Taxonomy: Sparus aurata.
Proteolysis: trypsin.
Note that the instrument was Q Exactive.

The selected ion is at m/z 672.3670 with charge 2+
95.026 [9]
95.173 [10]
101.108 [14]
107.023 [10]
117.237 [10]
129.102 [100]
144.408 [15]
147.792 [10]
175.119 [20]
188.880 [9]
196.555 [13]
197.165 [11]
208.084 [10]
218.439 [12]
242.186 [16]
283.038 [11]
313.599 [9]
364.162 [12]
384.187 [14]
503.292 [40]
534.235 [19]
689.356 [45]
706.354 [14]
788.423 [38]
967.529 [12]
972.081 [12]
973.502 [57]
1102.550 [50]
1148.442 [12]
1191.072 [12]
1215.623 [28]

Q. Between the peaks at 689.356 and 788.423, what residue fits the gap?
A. They sit 99.067 apart, and that matches valine (V) (residue mass 99.068).

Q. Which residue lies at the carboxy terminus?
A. The residue is arginine (R).

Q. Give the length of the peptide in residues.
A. Residues: 12.

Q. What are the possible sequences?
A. KLEGQVADLQSR (almost certain, 99%)

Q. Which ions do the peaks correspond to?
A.
- 973.502: y9
- 1102.550: y10
- 689.356: y6
- 503.292: y4
- 788.423: y7
- 1215.623: y11
- 175.119: y1
- 242.186: b2
- 101.108: a1